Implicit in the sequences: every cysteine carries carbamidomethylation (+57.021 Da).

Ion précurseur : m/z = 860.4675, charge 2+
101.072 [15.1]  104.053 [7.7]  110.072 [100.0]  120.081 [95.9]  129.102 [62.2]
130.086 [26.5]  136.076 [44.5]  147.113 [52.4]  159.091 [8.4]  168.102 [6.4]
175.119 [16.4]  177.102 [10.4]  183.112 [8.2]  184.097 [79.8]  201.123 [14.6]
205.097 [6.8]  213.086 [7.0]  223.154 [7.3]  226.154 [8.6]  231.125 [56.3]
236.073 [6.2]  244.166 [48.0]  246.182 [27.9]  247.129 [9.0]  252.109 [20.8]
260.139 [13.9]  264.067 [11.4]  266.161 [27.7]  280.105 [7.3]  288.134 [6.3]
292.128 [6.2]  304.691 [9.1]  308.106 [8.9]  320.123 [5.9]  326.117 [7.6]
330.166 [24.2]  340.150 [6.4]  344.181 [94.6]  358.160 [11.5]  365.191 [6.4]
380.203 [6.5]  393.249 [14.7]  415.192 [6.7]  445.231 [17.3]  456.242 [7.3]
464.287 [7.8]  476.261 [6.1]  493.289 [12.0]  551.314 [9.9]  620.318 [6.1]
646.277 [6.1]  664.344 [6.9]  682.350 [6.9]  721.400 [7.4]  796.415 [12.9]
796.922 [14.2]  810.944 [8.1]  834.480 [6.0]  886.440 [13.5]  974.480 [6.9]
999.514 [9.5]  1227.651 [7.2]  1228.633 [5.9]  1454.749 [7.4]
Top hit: KHNLK[Succinyl]LGFMSAFVK [confident]
Mods: succinylation on K5
Chemical formula: C80H126N20O20S
Calculated monoisotopic mass: 1718.9178 Da
Precursor error: +1.5 ppm
Bond coverage: 12 of 13
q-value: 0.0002
Organism: Mus musculus
Stretches of unproven order: G7-F8
Interpreted peaks: 104.053 -> imm. M | 110.072 -> imm. H | 120.081 -> imm. F | 129.102 -> y_1-H2O | 130.086 -> y_1-NH3 | 147.113 -> y_1 | 246.182 -> y_2 | 266.161 -> b_2 | 365.191 -> internal HNL | 380.203 -> b_3 | 393.249 -> y_3 | 456.242 -> internal NLK[Succinyl] | 464.287 -> y_4 | 476.261 -> b_4-NH3 | 493.289 -> b_4 | 551.314 -> y_5 | 620.318 -> b_10-NH3 2+ | 664.344 -> b_11 2+ | 682.350 -> y_6 | 721.400 -> b_5 | 796.415 -> y_13 2+ | 796.922 -> y_13 2+ isotope | 834.480 -> b_6 | 886.440 -> y_8 | 999.514 -> y_9 | 1227.651 -> y_10 | 1454.749 -> y_12

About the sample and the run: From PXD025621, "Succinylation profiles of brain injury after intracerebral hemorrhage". The origin of the sample is Mus musculus. The sample: strain: C57BL/6; material: brain tissue; treatment: sham (saline injection); time: 3 days after surgery; extract: succinyllysine-enriched peptides. Proteolytic enzyme: trypsin. Measured on Q Exactive HF (HCD).